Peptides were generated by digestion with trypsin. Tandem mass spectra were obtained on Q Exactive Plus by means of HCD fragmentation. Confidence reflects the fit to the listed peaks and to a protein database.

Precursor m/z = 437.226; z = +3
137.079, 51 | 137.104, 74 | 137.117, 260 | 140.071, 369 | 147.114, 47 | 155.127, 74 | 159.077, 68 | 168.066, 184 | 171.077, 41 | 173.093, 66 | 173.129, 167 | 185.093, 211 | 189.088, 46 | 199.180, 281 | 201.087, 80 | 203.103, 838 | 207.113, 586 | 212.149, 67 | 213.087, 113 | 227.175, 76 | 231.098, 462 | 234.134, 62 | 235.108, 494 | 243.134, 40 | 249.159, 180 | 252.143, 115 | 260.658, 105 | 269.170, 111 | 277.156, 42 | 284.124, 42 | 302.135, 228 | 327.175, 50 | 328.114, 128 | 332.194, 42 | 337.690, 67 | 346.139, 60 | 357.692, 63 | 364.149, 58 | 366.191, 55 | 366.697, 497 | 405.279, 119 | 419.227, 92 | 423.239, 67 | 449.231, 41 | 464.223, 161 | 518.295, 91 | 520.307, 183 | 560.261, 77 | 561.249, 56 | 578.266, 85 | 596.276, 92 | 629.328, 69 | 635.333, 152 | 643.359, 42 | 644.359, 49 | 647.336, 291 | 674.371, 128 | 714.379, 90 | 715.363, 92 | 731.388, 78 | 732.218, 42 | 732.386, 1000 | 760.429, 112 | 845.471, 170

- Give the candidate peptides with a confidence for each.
  1) TEAYLPDDK[Label:13C(6)15N(2)]NK[Label:13C(6)15N(2)]	0.99

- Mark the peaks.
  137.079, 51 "unknown" | 137.104, 74 "unknown" | 137.117, 260 "y_1-18" | 140.071, 369 "unknown" | 147.114, 47 "unknown" | 155.127, 74 "y_1" | 159.077, 68 "unknown" | 168.066, 184 "unknown" | 171.077, 41 "unknown" | 173.093, 66 "int. EA-28" | 173.129, 167 "unknown" | 185.093, 211 "unknown" | 189.088, 46 "unknown" | 199.180, 281 "unknown" | 201.087, 80 "int. EA" | 203.103, 838 "a_2" | 207.113, 586 "int. AY-28" | 212.149, 67 "unknown" | 213.087, 113 "b_2-18" | 227.175, 76 "unknown" | 231.098, 462 "b_2" | 234.134, 62 "unknown" | 235.108, 494 "int. AY" | 243.134, 40 "unknown" | 249.159, 180 "int. YL-28" | 252.143, 115 "y_2-17" | 260.658, 105 "y_4^2" | 269.170, 111 "y_2" | 277.156, 42 "int. YL" | 284.124, 42 "b_3-18" | 302.135, 228 "b_3" | 327.175, 50 "unknown" | 328.114, 128 "int. PDD" | 332.194, 42 "unknown" | 337.690, 67 "unknown" | 346.139, 60 "int. EAY-18" | 357.692, 63 "y_6-18^2" | 364.149, 58 "int. EAY" | 366.191, 55 "unknown" | 366.697, 497 "y_6^2" | 405.279, 119 "y_3" | 419.227, 92 "unknown" | 423.239, 67 "y_7^2" | 449.231, 41 "unknown" | 464.223, 161 "int. PDDK[Label:13C(6)15N(2)]" | 518.295, 91 "unknown" | 520.307, 183 "y_4" | 560.261, 77 "unknown" | 561.249, 56 "unknown" | 578.266, 85 "int. PDDK[Label:13C(6)15N(2)]N" | 596.276, 92 "unknown" | 629.328, 69 "unknown" | 635.333, 152 "y_5" | 643.359, 42 "unknown" | 644.359, 49 "unknown" | 647.336, 291 "unknown" | 674.371, 128 "unknown" | 714.379, 90 "y_6-18" | 715.363, 92 "y_6-17" | 731.388, 78 "unknown" | 732.218, 42 "unknown" | 732.386, 1000 "y_6" | 760.429, 112 "unknown" | 845.471, 170 "y_7"

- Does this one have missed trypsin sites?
  There are none.